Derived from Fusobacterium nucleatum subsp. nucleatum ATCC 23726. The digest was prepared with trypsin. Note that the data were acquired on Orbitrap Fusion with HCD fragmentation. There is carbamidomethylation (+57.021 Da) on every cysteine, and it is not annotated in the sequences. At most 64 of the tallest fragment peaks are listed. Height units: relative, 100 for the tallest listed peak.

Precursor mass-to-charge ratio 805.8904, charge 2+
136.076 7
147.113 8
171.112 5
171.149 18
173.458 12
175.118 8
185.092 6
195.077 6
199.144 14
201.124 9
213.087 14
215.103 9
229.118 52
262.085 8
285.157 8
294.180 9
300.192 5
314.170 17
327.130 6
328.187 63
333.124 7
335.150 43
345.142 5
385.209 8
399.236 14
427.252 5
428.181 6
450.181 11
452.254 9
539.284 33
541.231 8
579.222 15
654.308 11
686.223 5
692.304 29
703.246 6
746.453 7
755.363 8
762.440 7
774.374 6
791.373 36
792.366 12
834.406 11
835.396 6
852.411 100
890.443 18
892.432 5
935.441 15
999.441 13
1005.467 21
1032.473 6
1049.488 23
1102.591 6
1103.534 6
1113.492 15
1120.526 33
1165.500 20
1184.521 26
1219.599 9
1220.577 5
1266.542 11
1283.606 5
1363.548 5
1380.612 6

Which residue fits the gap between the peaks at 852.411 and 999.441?
Between the peaks lies a gap of 147.030, matching methionine (M) with oxidation, for which the residue mass is 147.035.

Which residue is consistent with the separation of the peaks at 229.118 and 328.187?
Difference 99.069, in line with valine (V) (residue mass 99.068).

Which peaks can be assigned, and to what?
m/z 147.11: y1
m/z 171.11: internal-VA
m/z 171.15: internal-VV-CO
m/z 199.14: internal-VV
m/z 201.12: a2
m/z 215.10: internal-DV
m/z 229.12: b2
m/z 262.09: internal-NM(ox)
m/z 285.16: internal-VAN
m/z 294.18: y2
m/z 300.19: a3
m/z 314.17: internal-DVV
m/z 328.19: b3
m/z 333.12: internal-ANM(ox)
m/z 385.21: internal-DVVA
m/z 427.25: b4
m/z 452.25: y4
m/z 539.28: y5
m/z 654.31: y6
m/z 755.36: y7
m/z 834.41: y8-H2O
m/z 835.40: y8-NH3
m/z 852.41: y8
m/z 999.44: y9
m/z 1049.49: y10-CH4SO
m/z 1113.49: y10
m/z 1120.53: y11-CH4SO
m/z 1184.52: y11
m/z 1219.60: y12-CH4SO
m/z 1283.61: y12

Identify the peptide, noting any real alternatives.
IDVVANM(ox)PTDSGTFK
Conf.: 99%

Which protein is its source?
Riboflavin biosynthesis protein RibBA (ribA, D5RAX5), residues 207 to 221.

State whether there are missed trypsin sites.
None.

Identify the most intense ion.
Ion y8 is the peak at m/z 852.411: the last 8 residues (PTDSGTFK), charge 1+.